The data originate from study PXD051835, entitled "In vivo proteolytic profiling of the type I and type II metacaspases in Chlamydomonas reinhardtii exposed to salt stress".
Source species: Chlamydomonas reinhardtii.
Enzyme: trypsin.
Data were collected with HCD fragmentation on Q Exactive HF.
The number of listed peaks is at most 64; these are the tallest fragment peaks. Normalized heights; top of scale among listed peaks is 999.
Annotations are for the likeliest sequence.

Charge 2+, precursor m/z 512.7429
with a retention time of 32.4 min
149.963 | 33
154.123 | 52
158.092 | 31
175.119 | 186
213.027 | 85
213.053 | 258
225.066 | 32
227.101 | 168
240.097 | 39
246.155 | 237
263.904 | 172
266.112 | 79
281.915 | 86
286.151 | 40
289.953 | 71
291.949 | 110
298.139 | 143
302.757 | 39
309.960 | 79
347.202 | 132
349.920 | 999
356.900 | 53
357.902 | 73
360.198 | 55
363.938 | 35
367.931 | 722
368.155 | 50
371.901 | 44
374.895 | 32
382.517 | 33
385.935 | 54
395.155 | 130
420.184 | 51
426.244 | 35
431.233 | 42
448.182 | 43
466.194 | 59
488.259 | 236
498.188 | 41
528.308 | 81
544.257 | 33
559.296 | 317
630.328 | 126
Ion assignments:
175.12  y1 +R
360.20  y4 +GAG
431.23  y5 +A
488.26  y6 +G
559.30  y7 +A
630.33  y8 +A
266.11  b3 +(pyro)-QGP
395.16  b4 +E
466.19  b5 +A
158.09  y1-NH3
286.15  y3-NH3
448.18  b5-H2O
298.14  int. PEA
Hits:
#1 (pyro)-QGPEAAGAGAGR (confidence 99%)
PTMs: cyclisation to pyroglutamate on the N-terminus | Precursor error: -2.1 ppm | Share of listed intensity explained: 27% | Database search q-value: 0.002 | Protein: Non-specific serine/threonine protein kinase (CHLRE_12g486350v5, A0A2K3D2F6) | Residues: 424-435 | Organism: Chlamydomonas reinhardtii | Neutral mass: 1023.471 Da | Residues whose order the peaks leave open: Q1-P3, G9-G11